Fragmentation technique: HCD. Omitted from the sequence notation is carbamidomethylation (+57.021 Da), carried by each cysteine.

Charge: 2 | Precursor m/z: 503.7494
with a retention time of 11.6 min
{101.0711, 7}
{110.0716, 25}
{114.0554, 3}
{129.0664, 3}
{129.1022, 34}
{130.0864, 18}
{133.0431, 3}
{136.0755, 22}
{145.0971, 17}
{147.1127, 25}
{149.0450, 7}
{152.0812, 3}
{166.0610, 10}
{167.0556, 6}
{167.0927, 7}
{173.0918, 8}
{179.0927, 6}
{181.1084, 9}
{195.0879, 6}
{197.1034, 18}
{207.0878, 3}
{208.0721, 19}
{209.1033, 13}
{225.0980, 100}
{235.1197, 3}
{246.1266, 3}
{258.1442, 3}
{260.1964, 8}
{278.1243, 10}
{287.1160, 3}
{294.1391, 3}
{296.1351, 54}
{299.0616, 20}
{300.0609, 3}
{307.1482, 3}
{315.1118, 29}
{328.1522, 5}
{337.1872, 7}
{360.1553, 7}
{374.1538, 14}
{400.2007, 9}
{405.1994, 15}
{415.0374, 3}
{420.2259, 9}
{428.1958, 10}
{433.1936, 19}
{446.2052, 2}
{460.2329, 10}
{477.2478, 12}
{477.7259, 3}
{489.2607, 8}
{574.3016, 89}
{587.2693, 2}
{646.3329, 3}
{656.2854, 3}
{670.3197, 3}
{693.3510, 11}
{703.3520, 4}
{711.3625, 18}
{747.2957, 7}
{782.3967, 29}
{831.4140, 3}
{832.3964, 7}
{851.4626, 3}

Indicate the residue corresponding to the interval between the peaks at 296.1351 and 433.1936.
The two peaks differ by 137.0585; this matches histidine (H), residue mass 137.0589.

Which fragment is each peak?
110.0716 imm. H | 129.1022 y1-H2O+ | 130.0864 y1-NH3+ | 133.0431 imm. C(cam) | 147.1127 y1+ | 181.1084 int. HA-CO | 197.1034 a2+ | 207.0878 b2-H2O+ | 209.1033 int. HA | 225.0980 b2+ | 235.1197 int. HP | 260.1964 y2+ | 278.1243 b3-H2O+ | 294.1391 b6++ | 296.1351 b3+ | 315.1118 int. PGC | 374.1538 b7++ | 405.1994 a4+ | 420.2259 y3+ | 428.1958 int. PGCL | 433.1936 b4+ | 460.2329 y8++ | 477.2478 y4+ | 574.3016 y5+ | 587.2693 b6+ | 711.3625 y6+ | 747.2957 b7+ | 782.3967 y7+

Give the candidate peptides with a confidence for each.
SHAHPGCLK
Conf.: confident, 99%

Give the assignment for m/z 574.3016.
The ion at m/z 574.3016 is y5+, corresponding to the last 5 residues (PGCLK), charge 1+.